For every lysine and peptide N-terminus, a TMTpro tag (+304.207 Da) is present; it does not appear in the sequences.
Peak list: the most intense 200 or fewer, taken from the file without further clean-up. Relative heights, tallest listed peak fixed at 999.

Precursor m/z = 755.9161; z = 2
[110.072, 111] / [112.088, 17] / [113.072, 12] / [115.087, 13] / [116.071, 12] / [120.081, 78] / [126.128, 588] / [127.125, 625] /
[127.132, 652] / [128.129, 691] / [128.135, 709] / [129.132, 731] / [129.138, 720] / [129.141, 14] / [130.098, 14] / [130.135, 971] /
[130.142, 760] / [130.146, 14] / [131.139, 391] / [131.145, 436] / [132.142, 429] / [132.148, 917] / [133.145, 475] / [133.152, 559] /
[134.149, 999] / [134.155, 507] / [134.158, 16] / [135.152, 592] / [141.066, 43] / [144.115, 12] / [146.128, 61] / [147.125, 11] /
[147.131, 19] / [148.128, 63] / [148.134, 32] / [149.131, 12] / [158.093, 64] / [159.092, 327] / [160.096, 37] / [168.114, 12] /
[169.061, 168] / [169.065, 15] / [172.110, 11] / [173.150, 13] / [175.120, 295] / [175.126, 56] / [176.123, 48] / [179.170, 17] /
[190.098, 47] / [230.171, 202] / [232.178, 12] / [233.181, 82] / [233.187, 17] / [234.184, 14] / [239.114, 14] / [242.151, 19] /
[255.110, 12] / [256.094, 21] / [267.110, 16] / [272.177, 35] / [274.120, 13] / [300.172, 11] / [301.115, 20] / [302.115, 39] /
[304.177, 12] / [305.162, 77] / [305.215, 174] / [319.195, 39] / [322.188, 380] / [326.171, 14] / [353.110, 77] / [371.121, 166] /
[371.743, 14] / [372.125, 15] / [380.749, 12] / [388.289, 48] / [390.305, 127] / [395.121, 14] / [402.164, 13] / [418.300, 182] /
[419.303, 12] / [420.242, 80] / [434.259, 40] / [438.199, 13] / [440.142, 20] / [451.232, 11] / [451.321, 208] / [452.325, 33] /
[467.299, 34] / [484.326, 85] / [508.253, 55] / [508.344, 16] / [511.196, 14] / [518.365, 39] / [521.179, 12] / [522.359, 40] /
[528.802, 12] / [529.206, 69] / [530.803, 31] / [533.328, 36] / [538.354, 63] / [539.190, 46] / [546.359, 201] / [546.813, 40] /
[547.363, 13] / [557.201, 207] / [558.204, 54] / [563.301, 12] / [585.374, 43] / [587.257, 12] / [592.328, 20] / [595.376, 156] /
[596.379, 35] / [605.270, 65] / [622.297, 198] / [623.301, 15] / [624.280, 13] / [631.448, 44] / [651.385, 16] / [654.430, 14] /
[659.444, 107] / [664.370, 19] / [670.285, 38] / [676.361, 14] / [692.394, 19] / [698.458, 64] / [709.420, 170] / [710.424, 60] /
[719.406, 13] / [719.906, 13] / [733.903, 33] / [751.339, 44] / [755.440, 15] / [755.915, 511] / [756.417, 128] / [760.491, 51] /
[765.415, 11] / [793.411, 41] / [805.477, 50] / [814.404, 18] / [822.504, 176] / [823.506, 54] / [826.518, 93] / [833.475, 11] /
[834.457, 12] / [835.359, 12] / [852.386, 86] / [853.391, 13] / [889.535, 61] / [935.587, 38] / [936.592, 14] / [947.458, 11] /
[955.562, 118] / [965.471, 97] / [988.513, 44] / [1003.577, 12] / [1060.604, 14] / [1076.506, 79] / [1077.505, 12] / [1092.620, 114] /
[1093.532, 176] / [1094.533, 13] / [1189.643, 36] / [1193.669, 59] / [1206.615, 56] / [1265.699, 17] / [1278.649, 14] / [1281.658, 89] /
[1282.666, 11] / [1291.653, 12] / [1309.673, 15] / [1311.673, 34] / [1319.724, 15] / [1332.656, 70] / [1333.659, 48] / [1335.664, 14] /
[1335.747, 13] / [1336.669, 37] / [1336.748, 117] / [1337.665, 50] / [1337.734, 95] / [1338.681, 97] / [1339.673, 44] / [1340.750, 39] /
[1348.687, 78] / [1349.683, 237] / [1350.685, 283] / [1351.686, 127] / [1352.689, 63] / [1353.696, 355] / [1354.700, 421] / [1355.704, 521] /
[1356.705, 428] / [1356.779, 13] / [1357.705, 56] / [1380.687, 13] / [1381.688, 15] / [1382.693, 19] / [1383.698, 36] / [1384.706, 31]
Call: LQITENGEFR
Confidence: 99%
Could also be: nothing close
Mods: only the fixed ones
Elemental formula: C60[13C]7H108N16[15N]2O21
Theoretical neutral mass: 1509.8112 Da
Matched intensity: 65%
Bond coverage: 9 of 9
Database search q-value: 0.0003
Measured neutral mass: 1509.818 Da
Stretches of unproven order: none
Ion assignments: 134.15: reporter ion, 130.14: reporter ion, 132.15: reporter ion, 130.14: reporter ion, 129.13: reporter ion, 129.14: reporter ion, 128.14: reporter ion, 128.13: reporter ion, 127.13: reporter ion, 127.13: reporter ion, 135.15: reporter ion, 126.13: reporter ion, 133.15: reporter ion, 755.92: parent++, 134.16: reporter ion, 133.15: reporter ion, 131.15: reporter ion, 132.14: reporter ion, 131.14: reporter ion, 322.19: y2, 175.12: y1, 546.36: b2, 622.30: y5, 418.30: b1, 1093.53: y9, 305.22: whole tag, 756.42: parent++ isotope, 390.31: a1, 659.44: b3, 965.47: y8, 852.39: y7, 1076.51: y9-NH3, 120.08: imm F, 305.16: y2-NH3, 605.27: y5-NH3, 158.09: y1-NH3, 889.54: b5, 508.25: y4, 760.49: b4, 176.12: y1 isotope, 751.34: y6, 631.45: a3, 518.37: a2, 1189.64: b8, 301.12: ENG internal, 112.09: imm R-NH3, 134.16: reporter ion, 623.30: y5 isotope, 1060.60: b7, 130.15: reporter ion, 129.14: reporter ion, 402.16: TENG internal, 853.39: y7 isotope, 547.36: b2 isotope, 1094.53: y9 isotope, 304.18: y2-H2O, 1003.58: b6, 1077.51: y9-NH3 isotope, 419.30: b1 isotope, 835.36: y7-NH3, 947.46: y8-H2O, 451.23: y3

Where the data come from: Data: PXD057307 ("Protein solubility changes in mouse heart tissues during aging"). The biological source of the sample is Mus musculus. Experimental condition: material: heart tissue; fraction: 31. Proteolysis: trypsin. Recorded with HCD fragmentation (instrument: Q Exactive HF).